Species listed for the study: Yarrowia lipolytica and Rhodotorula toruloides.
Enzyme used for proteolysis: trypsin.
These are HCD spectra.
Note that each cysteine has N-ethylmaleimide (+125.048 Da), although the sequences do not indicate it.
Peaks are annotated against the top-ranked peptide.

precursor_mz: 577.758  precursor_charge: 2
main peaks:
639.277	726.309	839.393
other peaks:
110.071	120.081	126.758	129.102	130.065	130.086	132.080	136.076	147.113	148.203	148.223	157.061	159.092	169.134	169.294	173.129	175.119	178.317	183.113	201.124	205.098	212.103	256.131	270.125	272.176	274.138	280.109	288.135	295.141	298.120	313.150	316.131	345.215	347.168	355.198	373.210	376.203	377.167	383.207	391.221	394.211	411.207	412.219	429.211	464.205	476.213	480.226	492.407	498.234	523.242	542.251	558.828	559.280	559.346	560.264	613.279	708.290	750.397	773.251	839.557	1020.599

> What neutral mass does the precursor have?
From (m/z − 1.00728) × 2 we get 1153.501 Da.

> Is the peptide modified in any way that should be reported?
No reportable modification.

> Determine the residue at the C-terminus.
R, arginine.

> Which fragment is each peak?
Imm-Y at 136.076 | Imm-W at 159.092 | internal IS-CO at 173.129 | y1 at 175.119 | internal IS-H2O at 183.113 | internal IS at 201.124 | a2 at 288.135 | b2-H2O at 298.120 | b2 at 316.131 | y3 at 347.168 | b3-H2O at 411.207 | b3 at 429.211 | y4 at 476.213 | b4-H2O at 498.234 | y5 at 639.277 | y6-H2O at 708.290 | y6 at 726.309 | y7 at 839.393

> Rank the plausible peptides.
- EWISYEGDR - 0.99